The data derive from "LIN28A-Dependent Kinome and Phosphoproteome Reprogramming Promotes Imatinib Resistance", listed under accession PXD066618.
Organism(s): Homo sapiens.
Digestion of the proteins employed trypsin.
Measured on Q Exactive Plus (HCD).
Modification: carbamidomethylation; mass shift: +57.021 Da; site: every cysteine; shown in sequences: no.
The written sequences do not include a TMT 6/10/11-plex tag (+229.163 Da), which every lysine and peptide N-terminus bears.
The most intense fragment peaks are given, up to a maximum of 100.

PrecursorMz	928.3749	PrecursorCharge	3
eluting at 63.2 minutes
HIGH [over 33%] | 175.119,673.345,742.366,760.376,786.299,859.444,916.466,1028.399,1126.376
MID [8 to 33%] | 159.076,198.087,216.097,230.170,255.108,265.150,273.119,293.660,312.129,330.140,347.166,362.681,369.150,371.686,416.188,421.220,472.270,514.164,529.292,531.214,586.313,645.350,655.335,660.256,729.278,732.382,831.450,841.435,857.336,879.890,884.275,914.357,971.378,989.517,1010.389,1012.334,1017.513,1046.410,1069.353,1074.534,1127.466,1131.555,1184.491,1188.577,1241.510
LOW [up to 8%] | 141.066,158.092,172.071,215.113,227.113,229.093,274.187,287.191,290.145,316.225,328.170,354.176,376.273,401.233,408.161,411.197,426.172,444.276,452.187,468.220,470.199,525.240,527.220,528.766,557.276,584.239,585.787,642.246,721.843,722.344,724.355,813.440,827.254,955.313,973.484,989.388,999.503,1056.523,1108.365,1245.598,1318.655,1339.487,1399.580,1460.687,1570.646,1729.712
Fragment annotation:
ion	m/z
y1	175.12
y2	290.15
y3	347.17
y4	514.16
b1	287.19
b3	401.23
b4	472.27
b5	529.29
b6	586.31
b7	673.35
b8	760.38
b9	859.44
b10	916.47
b11	1017.51
b12	1074.53
b13	1131.56
b14	1188.58
b15	1245.60
b18	1460.69
y1-NH3	158.09
y2-NH3	273.12
y3-NH3	330.14
y4-H3PO4	416.19
y5-H3PO4	531.21
y6-H3PO4	660.26
y7-H3PO4	827.25
y8-H3PO4	884.28
y9-H3PO4	955.31
y10-H3PO4	1012.33
y11-H3PO4	1069.35
y12-H3PO4	1126.38
y15-H3PO4	1339.49
b7-H2O	655.34
b8-H2O	742.37
b9-H2O	841.44
b11-H2O	999.50
b12-H2O	1056.52
a4	444.28
a7	645.35
a8	732.38
a9	831.45
a11	989.52
internal GT-H2O	141.07
internal GT	159.08
internal GGG	172.07
internal GTG-H2O	198.09
internal GTG	216.10
internal GGGG	229.09
intact tag	230.17
Leading candidate: GGGAGGSSVGTGGGGTGGVGGGAGS(ph)EDS(ph)GDR 0.99
PTMs: phosphorylation on S25 and phosphorylation on S28
Elemental formula: C97[13C]4H166N35[15N]O52P2
Calculated mass: 2782.1032 Da
Precursor error: -0.1 ppm
Share of listed intensity explained: 62%
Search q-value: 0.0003
Organism: Homo sapiens
Residues the ladder does not order: T16-G18, V19-D27